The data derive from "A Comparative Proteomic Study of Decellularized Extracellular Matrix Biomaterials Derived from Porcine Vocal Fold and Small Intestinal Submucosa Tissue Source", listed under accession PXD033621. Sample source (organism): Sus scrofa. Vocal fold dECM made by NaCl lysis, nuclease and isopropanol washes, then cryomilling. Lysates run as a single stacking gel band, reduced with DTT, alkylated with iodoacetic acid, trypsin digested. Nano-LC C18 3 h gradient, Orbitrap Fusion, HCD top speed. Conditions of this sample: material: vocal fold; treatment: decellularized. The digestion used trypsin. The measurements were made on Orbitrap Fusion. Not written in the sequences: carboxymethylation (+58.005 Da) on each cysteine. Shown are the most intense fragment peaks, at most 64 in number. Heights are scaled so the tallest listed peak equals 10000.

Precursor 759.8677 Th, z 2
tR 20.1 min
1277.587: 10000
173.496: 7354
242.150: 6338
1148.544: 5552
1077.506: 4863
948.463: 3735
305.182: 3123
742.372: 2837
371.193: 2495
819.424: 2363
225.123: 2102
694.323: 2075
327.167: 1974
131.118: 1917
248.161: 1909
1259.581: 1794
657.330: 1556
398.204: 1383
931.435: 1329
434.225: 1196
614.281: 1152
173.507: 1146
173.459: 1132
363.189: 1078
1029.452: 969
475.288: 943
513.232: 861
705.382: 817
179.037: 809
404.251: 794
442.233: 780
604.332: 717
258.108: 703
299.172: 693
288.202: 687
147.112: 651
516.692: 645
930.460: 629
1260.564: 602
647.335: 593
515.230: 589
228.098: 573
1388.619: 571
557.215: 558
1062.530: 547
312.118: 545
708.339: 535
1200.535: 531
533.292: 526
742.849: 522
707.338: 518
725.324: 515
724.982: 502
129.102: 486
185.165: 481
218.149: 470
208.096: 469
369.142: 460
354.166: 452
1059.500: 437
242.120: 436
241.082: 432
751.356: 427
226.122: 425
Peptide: LQEAEENTEAVSAK
Match confidence: very high, 99%
Modifications: none; Formula: C62H103N17O27; Monoisotopic mass: 1517.7209 Da; Explained intensity: 59%; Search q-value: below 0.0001; Measured neutral mass: 1517.721 Da; Order not shown by the fragments: L1-Q2
Peaks accounted for:
y1-H2O 129.102
y1 147.112
y2 218.149
b2-NH3 225.123
b2 242.150
internal QE 258.108
y3 305.182
b3-NH3 354.166
b3 371.193
y4 404.251
b4 442.233
y5 475.288
y6 604.332
y13-H2O^2 694.323
y7 705.382
precursor-NH3^2 751.356
y8 819.424
y9-H2O 930.460
y9-NH3 931.435
y9 948.463
y10-H2O 1059.500
y10 1077.506
y11 1148.544
y12-H2O 1259.581
y12-NH3 1260.564
y12 1277.587
y13-NH3 1388.619